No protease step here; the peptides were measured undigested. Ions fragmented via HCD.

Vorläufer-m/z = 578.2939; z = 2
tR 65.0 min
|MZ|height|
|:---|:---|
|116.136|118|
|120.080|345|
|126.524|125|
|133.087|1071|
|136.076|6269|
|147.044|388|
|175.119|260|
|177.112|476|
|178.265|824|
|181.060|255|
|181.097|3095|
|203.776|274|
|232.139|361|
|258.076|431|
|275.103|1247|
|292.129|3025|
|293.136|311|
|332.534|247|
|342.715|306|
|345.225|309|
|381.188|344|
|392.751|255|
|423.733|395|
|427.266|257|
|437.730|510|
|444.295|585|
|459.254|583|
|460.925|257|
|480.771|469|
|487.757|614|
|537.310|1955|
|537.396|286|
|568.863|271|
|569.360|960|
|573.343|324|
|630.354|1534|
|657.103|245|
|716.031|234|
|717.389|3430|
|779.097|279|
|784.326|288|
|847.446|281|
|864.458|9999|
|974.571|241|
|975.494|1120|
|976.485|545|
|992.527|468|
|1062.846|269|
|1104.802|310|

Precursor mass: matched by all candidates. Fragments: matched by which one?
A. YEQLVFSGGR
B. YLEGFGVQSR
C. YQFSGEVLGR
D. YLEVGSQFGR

Choice C, YQFSGEVLGR. Count the b and y ions that match: 3 for A, 2 for B, 10 for C and 3 for D.

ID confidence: very high, 99%
Assignments:
F immonium 120.08
Y immonium 136.08
y_1 175.12
y_2 232.14
b_2-17 275.10
b_2 292.13
y_3 345.23
y_8-18^2+ 423.73
y_4-17 427.27
y_4 444.30
y_9-18^2+ 487.76
y_5 573.34
y_6 630.35
y_7 717.39
y_8 864.46
y_9-17 975.49
y_9 992.53